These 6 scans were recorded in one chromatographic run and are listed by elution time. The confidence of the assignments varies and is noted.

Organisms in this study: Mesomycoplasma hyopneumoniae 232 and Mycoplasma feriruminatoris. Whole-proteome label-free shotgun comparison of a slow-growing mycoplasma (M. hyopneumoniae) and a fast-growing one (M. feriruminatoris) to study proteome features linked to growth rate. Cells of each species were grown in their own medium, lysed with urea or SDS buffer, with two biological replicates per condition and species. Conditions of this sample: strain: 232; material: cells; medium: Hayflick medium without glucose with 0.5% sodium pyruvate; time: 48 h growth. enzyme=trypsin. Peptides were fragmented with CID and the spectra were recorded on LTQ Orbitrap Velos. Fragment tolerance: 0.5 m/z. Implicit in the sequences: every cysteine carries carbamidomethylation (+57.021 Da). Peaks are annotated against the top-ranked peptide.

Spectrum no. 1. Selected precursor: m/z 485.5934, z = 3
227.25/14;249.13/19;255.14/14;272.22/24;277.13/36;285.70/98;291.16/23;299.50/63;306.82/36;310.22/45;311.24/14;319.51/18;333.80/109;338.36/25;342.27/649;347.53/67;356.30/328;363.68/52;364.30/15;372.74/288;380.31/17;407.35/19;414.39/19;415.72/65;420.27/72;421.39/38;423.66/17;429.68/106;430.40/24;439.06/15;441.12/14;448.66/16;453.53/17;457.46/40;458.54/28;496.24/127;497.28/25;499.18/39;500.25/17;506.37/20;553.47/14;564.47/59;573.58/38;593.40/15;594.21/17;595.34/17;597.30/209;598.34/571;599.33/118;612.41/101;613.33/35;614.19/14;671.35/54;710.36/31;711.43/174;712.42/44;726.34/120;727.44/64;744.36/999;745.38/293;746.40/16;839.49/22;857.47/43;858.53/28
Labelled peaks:
744.36: y6
598.34: b5
356.30: b6(2+)
745.38: y6 iso1
372.74: y6(2+)
597.30: y5
711.43: b6
496.24: y4
726.34: y6-18
599.33: b5 iso1
429.68: b7(2+) or y7(2+)
727.44: y6-18 iso1
310.22: y2
712.42: b6 iso1
857.47: y7
497.28: y4 iso1
839.49: y7-18
Proposed peptide: VRN(+0.98)NLIFTGEYK [0.55]; alternatively VRNN(+0.98)LIFTGEYK [0.45]
Same sequence; the site is what is uncertain.

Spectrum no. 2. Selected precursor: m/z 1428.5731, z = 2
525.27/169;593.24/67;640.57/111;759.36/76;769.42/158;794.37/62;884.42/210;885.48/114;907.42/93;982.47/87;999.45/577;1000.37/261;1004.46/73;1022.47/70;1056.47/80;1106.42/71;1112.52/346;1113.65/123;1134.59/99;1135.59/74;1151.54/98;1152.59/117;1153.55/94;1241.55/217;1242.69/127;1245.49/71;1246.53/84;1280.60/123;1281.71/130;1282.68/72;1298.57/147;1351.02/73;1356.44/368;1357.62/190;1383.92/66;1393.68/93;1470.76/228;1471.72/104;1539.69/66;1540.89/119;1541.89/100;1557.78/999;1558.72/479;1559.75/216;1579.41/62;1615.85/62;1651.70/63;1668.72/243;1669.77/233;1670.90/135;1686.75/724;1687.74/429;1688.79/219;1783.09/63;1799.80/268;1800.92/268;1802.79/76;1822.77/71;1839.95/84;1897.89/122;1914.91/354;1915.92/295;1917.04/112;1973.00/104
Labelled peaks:
1557.78: y13
1686.75: y14
999.45: y8
1558.72: y13 iso1
1687.74: y14 iso1
1356.44: y11
1914.91: y16
1112.52: y9
1915.92: y16 iso1
1799.80: y15
1800.92: y15 iso1
1000.37: y8 iso1
1668.72: y14-18
1669.77: y14-18 iso1
1470.76: y12
1241.55: y10
884.42: y7
1357.62: y11 iso1
525.27: y4
769.42: y6
1298.57: b11
1242.69: y10 iso1
1113.65: y9 iso1
1280.60: b11-18
1897.89: y16-17
1152.59: b10-17
885.48: y7 iso1
1471.72: y12 iso1
1151.54: b10-18
1153.55: b10-17 iso1
982.47: y8-17
1056.47: b9
1022.47: y17-18(2+)
1539.69: y13-18
794.37: b7
Proposed peptide: SNFDNSEFDIESNDEIDDEDTNYK with an M+1 precursor [0.95]

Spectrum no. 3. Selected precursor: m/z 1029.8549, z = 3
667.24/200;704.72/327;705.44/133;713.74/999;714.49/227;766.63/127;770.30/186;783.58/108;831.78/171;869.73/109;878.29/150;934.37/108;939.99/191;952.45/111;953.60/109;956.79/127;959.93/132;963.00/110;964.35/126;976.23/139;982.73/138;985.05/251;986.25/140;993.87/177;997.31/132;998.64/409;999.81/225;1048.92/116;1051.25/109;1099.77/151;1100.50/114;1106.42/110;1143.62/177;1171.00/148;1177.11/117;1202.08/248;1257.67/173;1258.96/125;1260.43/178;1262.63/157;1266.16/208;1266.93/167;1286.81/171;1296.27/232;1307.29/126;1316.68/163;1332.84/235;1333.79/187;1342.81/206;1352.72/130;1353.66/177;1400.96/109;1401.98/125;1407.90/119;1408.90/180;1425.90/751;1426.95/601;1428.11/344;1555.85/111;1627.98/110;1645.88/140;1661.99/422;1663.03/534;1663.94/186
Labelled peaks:
713.74: y13(2+)
1663.03: b14 iso1
1661.99: b14
998.64: y9
1332.84: b11
999.81: y9 iso1
1266.16: y22(2+)
1342.81: b23(2+)
1333.79: b11 iso1
1143.62: b20(2+)
831.78: b14(2+)
1099.77: y10
Proposed peptide: SEINLQNQQNYSEIPDDTPVWLVGISK [0.60]; alternatively SEINLQN(+0.98)QQNYSEIPDNTPVWLVGISK [0.10]; alternatively SEINLQNQQN(+0.98)YSEIPDNTPVWLVGISK [0.05]

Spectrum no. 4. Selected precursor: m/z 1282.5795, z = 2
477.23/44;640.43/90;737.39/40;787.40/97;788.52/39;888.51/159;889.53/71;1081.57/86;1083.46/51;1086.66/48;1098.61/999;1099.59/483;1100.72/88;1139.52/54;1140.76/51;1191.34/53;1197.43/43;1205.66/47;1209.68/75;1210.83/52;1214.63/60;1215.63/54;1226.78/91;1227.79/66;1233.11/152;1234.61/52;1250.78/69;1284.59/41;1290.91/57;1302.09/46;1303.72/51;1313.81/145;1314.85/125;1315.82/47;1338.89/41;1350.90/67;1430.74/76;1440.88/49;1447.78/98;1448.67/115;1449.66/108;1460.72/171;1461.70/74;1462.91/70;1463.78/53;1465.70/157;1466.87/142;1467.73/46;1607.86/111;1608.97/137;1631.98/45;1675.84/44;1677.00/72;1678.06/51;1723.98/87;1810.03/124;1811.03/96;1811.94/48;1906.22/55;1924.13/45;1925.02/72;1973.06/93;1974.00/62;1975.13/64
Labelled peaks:
1098.61: y9
1099.59: y9 iso1
1460.72: y12
888.51: y7
1465.70: b12
1313.81: y11
1466.87: b12 iso1
1608.97: y13 iso1
1314.85: y11 iso1
1810.03: y15
1448.67: b12-17
1607.86: y13
1449.66: b12-17 iso1
1447.78: b12-18
787.40: y6
1811.03: y15 iso1
1973.06: y16
1226.78: y10
640.43: y5
1081.57: y9-17
1209.68: y10-17
1461.70: y12 iso1
889.53: y7 iso1
1250.78: b10
1227.79: y10 iso1
1974.00: y16 iso1
1210.83: y10-17 iso1
1086.66: b9-17
1924.13: b16
1675.84: b14
477.23: y4
737.39: b6-17
788.52: y6 iso1
Proposed peptide: NNQYAYSDFFSQPITFYESNK with an M+1 precursor [0.98]

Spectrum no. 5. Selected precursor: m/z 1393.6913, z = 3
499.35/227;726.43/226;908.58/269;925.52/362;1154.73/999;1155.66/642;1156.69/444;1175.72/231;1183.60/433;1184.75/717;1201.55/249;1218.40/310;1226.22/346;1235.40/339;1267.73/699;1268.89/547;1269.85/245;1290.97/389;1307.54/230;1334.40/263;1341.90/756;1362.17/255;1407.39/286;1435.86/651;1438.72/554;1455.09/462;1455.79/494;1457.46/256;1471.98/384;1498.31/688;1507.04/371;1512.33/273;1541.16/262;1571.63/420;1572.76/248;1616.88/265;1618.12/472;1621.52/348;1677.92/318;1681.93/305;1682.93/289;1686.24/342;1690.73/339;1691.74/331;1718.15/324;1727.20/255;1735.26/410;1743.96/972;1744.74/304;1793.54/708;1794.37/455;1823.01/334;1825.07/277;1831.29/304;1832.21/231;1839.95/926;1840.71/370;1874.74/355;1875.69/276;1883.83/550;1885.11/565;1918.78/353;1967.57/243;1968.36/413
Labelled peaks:
1154.73: y11
1743.96: y32(2+)
1839.95: b33(2+)
1341.90: y24(2+)
1184.75: b22(2+)
1793.54: y33(2+)
1267.73: y12
1435.86: y26(2+)
1155.66: y11 iso1
1883.83: b34(2+)
1268.89: y12 iso1
1455.79: b26(2+)
1571.63: y29(2+)
1290.97: y23(2+)
1507.04: y28(2+)
925.52: y9
1918.78: y35(2+)
1686.24: y31(2+)
1690.73: b30(2+)
1681.93: y15
1682.93: y15 iso1
1512.33: b27(2+)
908.58: y9-17
1967.57: b36(2+)
1175.72: b22-18(2+) or y21-17(2+)
1307.54: b12
499.35: y5
726.43: y7
Proposed peptide: DIISYVDETEAATSTITKN(+0.98)QDAQNNWLTQQANLSPAPK with an M+2 precursor [0.40]; alternatively DIISYVDETEAATSTITKNQDAQN(+0.98)NWLTQQANLSPAPK with an M+2 precursor [0.20]; alternatively DIISYVDETEAATSTITKNQDAQNN(+0.98)WLTQQANLSPAPK with an M+2 precursor [0.10]; alternatively DIISYVDETEAATSTITKNQ(+0.98)DAQNNWLTQQANLSPAPK with an M+2 precursor [0.10]

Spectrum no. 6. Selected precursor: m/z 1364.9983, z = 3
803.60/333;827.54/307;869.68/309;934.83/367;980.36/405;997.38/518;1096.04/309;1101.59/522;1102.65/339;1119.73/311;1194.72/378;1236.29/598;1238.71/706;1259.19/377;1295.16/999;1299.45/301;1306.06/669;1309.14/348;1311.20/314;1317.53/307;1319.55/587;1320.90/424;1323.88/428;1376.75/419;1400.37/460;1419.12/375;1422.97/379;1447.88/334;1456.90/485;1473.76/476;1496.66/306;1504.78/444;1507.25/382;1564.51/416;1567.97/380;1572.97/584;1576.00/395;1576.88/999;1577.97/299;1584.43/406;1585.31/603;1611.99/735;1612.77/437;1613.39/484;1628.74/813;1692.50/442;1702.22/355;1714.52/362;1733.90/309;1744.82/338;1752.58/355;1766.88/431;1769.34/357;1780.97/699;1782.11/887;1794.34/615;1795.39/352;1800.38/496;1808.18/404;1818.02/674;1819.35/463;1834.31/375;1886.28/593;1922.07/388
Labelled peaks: no assignments
Proposed peptide: unknown